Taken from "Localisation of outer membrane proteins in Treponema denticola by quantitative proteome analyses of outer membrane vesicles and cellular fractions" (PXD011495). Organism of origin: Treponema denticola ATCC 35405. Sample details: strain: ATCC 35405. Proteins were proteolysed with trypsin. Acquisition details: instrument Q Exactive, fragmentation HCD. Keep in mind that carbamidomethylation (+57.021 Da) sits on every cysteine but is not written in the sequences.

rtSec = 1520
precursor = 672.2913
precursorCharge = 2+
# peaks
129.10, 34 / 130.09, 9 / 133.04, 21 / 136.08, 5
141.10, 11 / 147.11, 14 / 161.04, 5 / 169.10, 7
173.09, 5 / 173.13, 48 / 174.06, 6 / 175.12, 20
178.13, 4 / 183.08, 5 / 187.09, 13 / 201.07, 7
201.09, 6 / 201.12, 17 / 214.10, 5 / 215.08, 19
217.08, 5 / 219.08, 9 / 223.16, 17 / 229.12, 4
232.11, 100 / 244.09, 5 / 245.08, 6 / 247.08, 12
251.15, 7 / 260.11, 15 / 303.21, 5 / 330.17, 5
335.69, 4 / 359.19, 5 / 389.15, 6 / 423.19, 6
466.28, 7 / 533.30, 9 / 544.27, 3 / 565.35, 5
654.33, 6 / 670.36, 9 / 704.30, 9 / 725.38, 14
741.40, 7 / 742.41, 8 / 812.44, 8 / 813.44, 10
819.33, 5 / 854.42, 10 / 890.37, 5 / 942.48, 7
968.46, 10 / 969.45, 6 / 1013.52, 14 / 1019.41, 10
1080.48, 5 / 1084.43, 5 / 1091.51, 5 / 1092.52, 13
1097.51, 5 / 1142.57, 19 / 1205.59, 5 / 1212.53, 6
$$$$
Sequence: MDENECVYRK (0.99)
Elemental formula: C54H86N16O20S2; Monoisotopic mass: 1342.5646 Da; Backbone bonds with an ion: 9 of 9; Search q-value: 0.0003; Protein's organism: Treponema denticola; Observed mass: 1342.568 Da; Order not shown by the fragments: none
Matched peaks:
147.11,y1
303.21,y2
466.28,y3
565.35,y4
725.38,y5
854.42,y6
968.46,y7
1097.51,y8
1212.53,y9
247.08,b2
129.10,y1-H2O
130.09,y1-NH3
1080.48,y8-NH3
219.08,a2
133.04,Imm-C(cam)
136.08,Imm-Y